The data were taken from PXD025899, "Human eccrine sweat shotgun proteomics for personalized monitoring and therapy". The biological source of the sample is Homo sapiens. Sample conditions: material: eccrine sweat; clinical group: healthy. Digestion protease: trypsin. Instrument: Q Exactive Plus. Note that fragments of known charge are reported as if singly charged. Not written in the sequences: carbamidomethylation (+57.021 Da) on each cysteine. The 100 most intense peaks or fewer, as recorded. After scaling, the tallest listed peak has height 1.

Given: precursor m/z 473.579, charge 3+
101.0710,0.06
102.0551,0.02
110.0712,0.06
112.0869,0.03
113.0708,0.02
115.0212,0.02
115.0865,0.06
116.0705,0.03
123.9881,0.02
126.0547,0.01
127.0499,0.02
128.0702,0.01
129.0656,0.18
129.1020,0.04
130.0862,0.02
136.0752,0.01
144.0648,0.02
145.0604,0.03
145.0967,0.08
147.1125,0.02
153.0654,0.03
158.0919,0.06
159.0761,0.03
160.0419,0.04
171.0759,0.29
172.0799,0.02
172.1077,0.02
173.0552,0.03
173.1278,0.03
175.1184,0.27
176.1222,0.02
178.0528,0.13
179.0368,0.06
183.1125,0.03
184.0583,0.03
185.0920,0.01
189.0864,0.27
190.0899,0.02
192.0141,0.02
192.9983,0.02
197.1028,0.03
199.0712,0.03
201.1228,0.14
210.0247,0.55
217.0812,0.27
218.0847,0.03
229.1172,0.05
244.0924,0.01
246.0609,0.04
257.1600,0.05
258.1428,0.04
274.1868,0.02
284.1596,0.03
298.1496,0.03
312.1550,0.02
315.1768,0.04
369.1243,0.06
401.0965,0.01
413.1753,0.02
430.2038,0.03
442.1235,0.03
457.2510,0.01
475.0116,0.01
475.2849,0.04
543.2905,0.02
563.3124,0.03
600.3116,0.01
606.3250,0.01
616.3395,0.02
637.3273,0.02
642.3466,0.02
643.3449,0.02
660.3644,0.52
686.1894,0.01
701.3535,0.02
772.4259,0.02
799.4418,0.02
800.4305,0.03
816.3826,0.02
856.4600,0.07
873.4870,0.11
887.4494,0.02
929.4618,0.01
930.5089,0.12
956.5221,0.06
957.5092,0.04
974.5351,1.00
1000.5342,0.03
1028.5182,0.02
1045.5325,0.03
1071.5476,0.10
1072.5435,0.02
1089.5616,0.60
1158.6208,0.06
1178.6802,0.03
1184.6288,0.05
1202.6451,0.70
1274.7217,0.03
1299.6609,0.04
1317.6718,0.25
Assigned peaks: y1 at 175.1184 | y2 at 274.1868 | y5 at 563.3124 | y6 at 660.3644 | y8 at 873.4870 | y9 at 974.5351 | y10 at 1089.5616 | y11 at 1202.6451 | y12 at 1317.6718 | b2 at 217.0812 | y1-NH3 at 158.0919 | y2-NH3 at 257.1600 | y6-NH3 at 643.3449 | y7-NH3 at 799.4418 | y8-NH3 at 856.4600 | y9-H2O at 956.5221 | y9-NH3 at 957.5092 | y10-H2O at 1071.5476 | y11-H2O at 1184.6288 | y12-H2O at 1299.6609 | b2-H2O at 199.0712 | b3-H2O at 312.1550 | a2 at 189.0864 | internal TG at 159.0761 | internal TV-CO at 173.1278 | internal TV-H2O at 183.1125 | internal PS at 185.0920 | internal TV at 201.1228 | internal DL at 229.1172 | internal TGR at 315.1768 | internal DTGR at 430.2038 | R-NH3 immonium at 112.0869 | y1 13C at 176.1222 | a2 13C at 190.0899 | b2 13C at 218.0847 | y10-H2O 13C at 1072.5435
Rank 1: TDLDTGRPSTTVR
How sure: almost certain, 99%
Formula: C57H99N19O23
Bond coverage: 9 of 12
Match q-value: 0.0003
Organism: Homo sapiens
Cleavage: one end was not made by the enzyme
Order taken from the database: G6-R7, S9-T11